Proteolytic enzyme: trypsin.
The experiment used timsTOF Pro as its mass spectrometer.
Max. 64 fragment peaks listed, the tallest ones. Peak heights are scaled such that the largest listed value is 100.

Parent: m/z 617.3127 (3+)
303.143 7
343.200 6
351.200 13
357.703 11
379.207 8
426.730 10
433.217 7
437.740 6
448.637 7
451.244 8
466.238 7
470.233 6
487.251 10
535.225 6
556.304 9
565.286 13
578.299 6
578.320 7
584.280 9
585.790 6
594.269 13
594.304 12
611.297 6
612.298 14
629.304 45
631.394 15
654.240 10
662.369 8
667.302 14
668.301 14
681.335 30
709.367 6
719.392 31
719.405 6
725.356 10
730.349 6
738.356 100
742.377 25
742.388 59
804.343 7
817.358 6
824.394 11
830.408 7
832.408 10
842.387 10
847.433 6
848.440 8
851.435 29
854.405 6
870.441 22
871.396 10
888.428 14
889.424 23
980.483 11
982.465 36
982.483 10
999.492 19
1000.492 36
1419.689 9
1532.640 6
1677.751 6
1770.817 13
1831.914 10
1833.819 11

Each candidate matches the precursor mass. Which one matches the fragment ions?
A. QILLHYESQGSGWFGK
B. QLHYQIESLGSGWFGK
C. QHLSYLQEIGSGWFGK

Selected: C, QHLSYLQEIGSGWFGK. Matched b and y ion counts: 4 for A, 7 for B and 12 for C.

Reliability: 99%
Assigned peaks: 351.200 (y3) | 379.207 (b3) | 466.238 (b4) | 594.304 (y5) | 629.304 (b5) | 681.335 (y6) | 725.356 (b6-NH3) | 738.356 (y7) | 742.388 (b6) | 851.435 (y8) | 870.441 (b7) | 980.483 (y9) | 982.465 (b8-NH3) | 999.492 (b8)